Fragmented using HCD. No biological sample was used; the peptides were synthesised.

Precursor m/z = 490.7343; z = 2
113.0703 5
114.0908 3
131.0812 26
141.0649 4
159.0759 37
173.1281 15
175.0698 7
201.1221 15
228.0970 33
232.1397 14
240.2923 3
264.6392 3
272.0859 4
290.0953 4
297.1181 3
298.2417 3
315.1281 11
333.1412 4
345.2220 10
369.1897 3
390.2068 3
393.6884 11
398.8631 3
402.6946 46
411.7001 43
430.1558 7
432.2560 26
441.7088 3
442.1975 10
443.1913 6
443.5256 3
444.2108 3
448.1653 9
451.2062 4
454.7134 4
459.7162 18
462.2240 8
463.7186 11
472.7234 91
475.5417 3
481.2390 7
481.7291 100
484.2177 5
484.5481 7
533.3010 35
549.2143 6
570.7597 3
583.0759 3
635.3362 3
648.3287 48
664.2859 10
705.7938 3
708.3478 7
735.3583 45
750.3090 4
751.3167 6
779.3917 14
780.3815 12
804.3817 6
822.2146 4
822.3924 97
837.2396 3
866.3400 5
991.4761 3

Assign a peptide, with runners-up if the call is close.
GTSSDTSLGR, probability 99%

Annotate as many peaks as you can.
  131.0812 a2
  141.0649 b2-H2O
  159.0759 b2
  173.1281 internal SL-CO
  175.0698 internal SS
  201.1221 internal SL
  228.0970 b3-H2O
  232.1397 y2
  272.0859 internal SSD-H2O
  290.0953 internal SSD
  315.1281 b4-H2O
  333.1412 b4
  345.2220 y3
  402.6946 y8-H2O++
  411.7001 y8++
  430.1558 b5-H2O
  432.2560 y4
  448.1653 b5
  462.2240 y9++
  481.7291 parent-H2O++
  533.3010 y5
  549.2143 b6
  648.3287 y6
  735.3583 y7
  804.3817 y8-H2O
  822.3924 y8

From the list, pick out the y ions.
y2, y3, y4, y5, y6, y7, y8 and y9.